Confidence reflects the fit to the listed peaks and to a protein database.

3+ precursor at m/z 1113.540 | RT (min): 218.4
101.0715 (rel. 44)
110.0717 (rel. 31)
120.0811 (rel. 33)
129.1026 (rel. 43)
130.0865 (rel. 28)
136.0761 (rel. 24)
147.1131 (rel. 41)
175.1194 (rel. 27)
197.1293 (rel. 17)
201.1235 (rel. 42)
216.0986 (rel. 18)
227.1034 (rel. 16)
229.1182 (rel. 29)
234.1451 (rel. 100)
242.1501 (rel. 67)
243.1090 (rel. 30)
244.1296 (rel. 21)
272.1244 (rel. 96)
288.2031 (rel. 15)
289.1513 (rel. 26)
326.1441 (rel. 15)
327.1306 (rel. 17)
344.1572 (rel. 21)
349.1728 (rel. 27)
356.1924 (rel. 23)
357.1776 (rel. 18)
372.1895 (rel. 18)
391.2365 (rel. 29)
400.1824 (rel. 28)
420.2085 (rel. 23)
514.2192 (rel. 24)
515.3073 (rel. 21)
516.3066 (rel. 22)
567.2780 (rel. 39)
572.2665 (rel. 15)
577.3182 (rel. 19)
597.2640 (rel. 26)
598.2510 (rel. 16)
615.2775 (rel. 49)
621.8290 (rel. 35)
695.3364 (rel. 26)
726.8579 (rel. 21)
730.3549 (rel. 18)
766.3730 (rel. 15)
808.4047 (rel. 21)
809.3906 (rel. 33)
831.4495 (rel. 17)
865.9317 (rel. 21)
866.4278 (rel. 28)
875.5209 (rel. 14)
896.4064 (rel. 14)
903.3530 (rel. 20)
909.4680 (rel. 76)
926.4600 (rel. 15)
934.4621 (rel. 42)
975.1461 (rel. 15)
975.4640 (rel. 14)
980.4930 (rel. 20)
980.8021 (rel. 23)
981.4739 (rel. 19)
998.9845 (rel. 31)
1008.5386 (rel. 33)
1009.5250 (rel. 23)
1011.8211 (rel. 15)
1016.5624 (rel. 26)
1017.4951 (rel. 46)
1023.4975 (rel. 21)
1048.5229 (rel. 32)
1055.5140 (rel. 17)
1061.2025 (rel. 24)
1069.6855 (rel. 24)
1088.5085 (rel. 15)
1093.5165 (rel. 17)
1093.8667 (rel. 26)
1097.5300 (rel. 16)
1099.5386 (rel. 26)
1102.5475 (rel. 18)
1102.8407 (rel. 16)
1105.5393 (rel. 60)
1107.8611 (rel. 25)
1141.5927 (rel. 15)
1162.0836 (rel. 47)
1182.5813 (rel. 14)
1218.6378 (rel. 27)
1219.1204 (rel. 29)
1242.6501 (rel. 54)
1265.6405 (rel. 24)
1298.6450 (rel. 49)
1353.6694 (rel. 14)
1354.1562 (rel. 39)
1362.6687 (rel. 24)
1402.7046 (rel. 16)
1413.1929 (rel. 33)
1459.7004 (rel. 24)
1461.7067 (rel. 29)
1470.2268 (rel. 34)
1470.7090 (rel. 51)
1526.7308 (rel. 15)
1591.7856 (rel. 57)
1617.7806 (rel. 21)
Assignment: [+43.0058]-DIQNTQC[+57.0215]LLNVEHLSAGC[+57.0215]PHVTLQFADSK (prob. 99%)
Molecular formula: C141H224N42O48S2; Calculated monoisotopic mass: 3337.5820 Da; Protein match: Staphylococcal nuclease domain-containing protein 1 (SND1, Q7KZF4); Residues: 820-848; Observed mass: 3337.598 Da; Order not fixed by the main ion series: D1-I2, C7-L8, S15-A16, G17-C18, P19-H20, T22-L23
Fragment matches: imm Q = 101.0715, imm H = 110.0717, imm F = 120.0811, y1-H2O = 129.1026, y1-NH3 = 130.0865, y1 = 147.1131, int(LS) = 201.1235, int(NT) = 216.0986, int(VE) = 229.1182, y2 = 234.1451, int(IQ) = 242.1501, int(QN) = 243.1090, a2 = 244.1296, b2 = 272.1244, int(QNT-H2O) = 326.1441, int(QNT) = 344.1572, y3 = 349.1728, int(IQN) = 356.1924, a3 = 372.1895, b3 = 400.1824, y4 = 420.2085, y5 = 567.2780, b5-H2O = 597.2640, b5-NH3 = 598.2510, b5 = 615.2775, y11²⁺ = 621.8290, y6 = 695.3364, y13²⁺ = 730.3549, y15²⁺ = 809.3906, y16²⁺ = 865.9317, y16²⁺ 13C = 866.4278, y8 = 909.4680, y17²⁺ = 934.4621, y18²⁺ = 998.9845, y9 = 1008.5386, y19²⁺ = 1048.5229, b19-H2O²⁺ = 1088.5085, y20²⁺ = 1105.5393, precursor-NH3³⁺ = 1107.8611, y21²⁺ = 1162.0836, y11 = 1242.6501, y23²⁺ = 1298.6450, y24-H2O²⁺ = 1353.6694, y24-NH3²⁺ = 1354.1562, y24²⁺ = 1362.6687, y25²⁺ = 1413.1929, y13 = 1459.7004, y26-NH3²⁺ = 1461.7067, y26²⁺ = 1470.2268, y15 = 1617.7806

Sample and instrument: organism=Homo sapiens. The sample: material: cell line; strain: SNU119. Protease used: trypsin. Peptides were fragmented with HCD.